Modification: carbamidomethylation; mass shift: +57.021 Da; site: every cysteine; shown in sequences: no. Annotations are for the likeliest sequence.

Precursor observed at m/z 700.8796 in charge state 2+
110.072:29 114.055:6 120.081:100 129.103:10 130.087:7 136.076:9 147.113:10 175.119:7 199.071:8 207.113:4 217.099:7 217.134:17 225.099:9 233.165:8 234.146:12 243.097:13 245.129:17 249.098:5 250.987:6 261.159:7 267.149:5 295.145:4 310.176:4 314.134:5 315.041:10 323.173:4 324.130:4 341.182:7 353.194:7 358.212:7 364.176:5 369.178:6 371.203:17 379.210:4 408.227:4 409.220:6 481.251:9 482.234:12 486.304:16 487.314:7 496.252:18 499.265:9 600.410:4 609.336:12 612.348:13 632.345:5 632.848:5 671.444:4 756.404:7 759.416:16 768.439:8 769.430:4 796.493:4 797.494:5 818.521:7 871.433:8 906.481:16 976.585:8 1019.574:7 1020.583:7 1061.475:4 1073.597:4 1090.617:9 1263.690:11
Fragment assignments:
147.113,y(1)
234.146,y(2)
371.203,y(3)
499.265,y(4)
612.348,y(5)
759.416,y(6)
906.481,y(7)
1019.574,y(8)
1263.690,y(10)
632.345,y(10)++
129.103,y(1)-H2O
130.087,y(1)-NH3
353.194,y(3)-H2O
481.251,y(4)-H2O
482.234,y(4)-NH3
364.176,b(3)-H2O
217.134,int(PF-CO)
225.099,int(HS)
233.165,int(FL-CO)
245.129,int(PF)
261.159,int(FL)
267.149,int(FF-CO)
295.145,int(FF)
358.212,int(PFL)
379.210,int(IQH)
408.227,int(FLF)
110.072,immonium H
120.081,immonium F
632.848,y(10)++ isotope
1020.583,y(8) isotope
Putative peptide: HPFLFFIQHSK
Confidence: confident, 99%
Modified residues: none
Formula: C70H97N17O14
Mass error: +3.3 ppm
Explained intensity: 62%
Bond coverage: 9 of 10
Protein match: Serpin B6 (SERPINB6, P35237)
Residues: 353-363

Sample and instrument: The material is from Homo sapiens. Dissociation method: HCD.